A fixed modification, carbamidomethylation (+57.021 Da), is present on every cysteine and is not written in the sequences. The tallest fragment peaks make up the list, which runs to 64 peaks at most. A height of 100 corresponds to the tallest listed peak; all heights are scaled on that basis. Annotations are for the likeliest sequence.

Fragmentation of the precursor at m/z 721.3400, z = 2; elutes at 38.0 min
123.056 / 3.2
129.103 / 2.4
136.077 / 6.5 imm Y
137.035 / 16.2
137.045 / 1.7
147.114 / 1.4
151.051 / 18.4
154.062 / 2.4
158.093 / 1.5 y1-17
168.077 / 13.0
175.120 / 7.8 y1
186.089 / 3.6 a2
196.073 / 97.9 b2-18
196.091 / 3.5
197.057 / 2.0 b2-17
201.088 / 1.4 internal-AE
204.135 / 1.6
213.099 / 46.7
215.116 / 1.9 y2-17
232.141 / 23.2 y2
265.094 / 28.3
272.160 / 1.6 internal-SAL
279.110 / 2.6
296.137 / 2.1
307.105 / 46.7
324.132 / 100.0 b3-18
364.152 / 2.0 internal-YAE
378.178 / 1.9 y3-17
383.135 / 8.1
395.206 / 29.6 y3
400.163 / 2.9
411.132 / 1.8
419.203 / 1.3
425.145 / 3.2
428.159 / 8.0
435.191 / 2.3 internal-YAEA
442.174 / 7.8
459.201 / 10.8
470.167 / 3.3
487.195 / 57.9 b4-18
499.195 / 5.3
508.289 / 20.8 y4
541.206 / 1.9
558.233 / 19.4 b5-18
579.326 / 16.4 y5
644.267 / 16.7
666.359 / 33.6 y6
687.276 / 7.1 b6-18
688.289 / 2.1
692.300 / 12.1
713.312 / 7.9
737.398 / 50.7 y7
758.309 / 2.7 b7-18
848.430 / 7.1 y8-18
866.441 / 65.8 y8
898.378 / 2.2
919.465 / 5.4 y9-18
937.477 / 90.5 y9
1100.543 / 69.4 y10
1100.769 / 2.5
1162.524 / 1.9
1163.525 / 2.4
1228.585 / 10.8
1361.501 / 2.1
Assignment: (ac)-NGQYAEASALYGR
Est. probability: 0.99
Modified residues: acetylation on the N-terminus
Calculated mass: 1440.6634 Da
Precursor mass error: +1.4 ppm
Cleavages seen: 10 of 12
Species: Homo sapiens
Order not shown by the fragments: N1-Q3

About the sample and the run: Sampled organism(s): Homo sapiens. The digesting enzyme was trypsin. Fragmentation by HCD.